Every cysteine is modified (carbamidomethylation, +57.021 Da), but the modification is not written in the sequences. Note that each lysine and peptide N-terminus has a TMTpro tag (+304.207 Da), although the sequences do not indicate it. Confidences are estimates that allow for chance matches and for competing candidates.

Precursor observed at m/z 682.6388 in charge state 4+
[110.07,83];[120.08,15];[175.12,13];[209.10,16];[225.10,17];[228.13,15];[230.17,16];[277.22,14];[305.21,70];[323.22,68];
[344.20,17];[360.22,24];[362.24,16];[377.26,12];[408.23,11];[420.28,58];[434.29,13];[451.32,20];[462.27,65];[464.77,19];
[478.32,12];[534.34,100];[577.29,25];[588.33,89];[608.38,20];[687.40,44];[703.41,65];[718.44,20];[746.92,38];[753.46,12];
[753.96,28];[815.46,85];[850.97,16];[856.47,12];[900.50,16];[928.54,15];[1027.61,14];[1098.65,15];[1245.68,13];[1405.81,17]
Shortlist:
  GPEVQLVAHSPWLKDSLSR (prob. 99%)
Chemical formula: C111[13C]14H201N29[15N]4O34 | Intensity explained: 59% | Bonds covered: 12 of 18 | Order not fixed by the main ion series: P2-E3, P11-K14, S16-S18
Peak identities:
[110.07,83] imm(H);[120.08,15] n/a;[175.12,13] y1;[209.10,16] internal-AH;[225.10,17] internal-HS;[228.13,15] internal-VQ;[230.17,16] n/a;[277.22,14] n/a;[305.21,70] cleaved tag;[323.22,68] n/a;
[344.20,17] n/a;[360.22,24] n/a;[362.24,16] b1;[377.26,12] n/a;[408.23,11] n/a;[420.28,58] n/a;[434.29,13] n/a;[451.32,20] n/a;[462.27,65] y4;[464.77,19] n/a;
[478.32,12] n/a;[534.34,100] n/a;[577.29,25] y5;[588.33,89] b3;[608.38,20] n/a;[687.40,44] b4;[703.41,65] y9(2+);[718.44,20] n/a;[746.92,38] y10(2+);[753.46,12] n/a;
[753.96,28] n/a;[815.46,85] b5;[850.97,16] y12(2+);[856.47,12] n/a;[900.50,16] y13(2+);[928.54,15] b6;[1027.61,14] b7;[1098.65,15] b8;[1245.68,13] n/a;[1405.81,17] y9

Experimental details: The sample material stems from Homo sapiens. The protein sample was treated with trypsin for digestion. Instrument used: Orbitrap Exploris 480. Fragmentation used: HCD.